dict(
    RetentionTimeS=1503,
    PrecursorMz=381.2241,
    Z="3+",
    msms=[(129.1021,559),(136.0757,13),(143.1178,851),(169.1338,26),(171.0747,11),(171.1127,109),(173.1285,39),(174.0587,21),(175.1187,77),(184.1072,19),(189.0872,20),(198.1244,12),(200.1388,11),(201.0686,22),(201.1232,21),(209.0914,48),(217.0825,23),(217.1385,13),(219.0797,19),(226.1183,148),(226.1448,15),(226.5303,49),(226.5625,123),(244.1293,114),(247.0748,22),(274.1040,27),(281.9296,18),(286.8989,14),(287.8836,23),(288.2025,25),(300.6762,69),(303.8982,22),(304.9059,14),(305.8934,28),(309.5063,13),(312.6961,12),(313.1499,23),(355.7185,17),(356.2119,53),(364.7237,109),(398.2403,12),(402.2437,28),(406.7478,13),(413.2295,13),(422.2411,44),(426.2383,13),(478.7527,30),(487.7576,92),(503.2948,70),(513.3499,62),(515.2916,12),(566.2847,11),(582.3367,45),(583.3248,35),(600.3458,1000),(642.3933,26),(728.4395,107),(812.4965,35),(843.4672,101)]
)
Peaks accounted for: y4 at 513.3499, y5 +E at 642.3933, y7 +GL at 812.4965, y7 2+ at 406.7478, b2 +IS at 201.1232, y1-H2O at 129.1021, y3-NH3 2+ at 200.1388, y5-H2O 2+ at 312.6961, y7-NH3 2+ at 398.2403, a2 at 173.1285
Rank 1: ISEGLEPLRK, probability 0.90
Mods: none
Intensity explained: 17%
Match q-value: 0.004
Source protein: Cullin-1 (FOMPIDRAFT_1024606, S8E0W2)
Position in protein: 320-329
Measured neutral mass: 1140.650 Da
Residues the ladder does not order: I1-S2, G4-L5, P7-K10
Likely interfering peptide: GLMDKPTNIR (3+, m/z 382.21): b2 at 171.1127, y1 at 175.1187, y2 at 288.2025, y3 at 402.2437, y4 at 503.2948, y5 at 600.3458, y6 at 728.4395, y7 at 843.4672

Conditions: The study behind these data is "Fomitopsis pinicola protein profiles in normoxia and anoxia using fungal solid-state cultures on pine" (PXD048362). Sample from Fomitopsis pinicola. Digestion protease: trypsin. Instrument used: Orbitrap Exploris 480.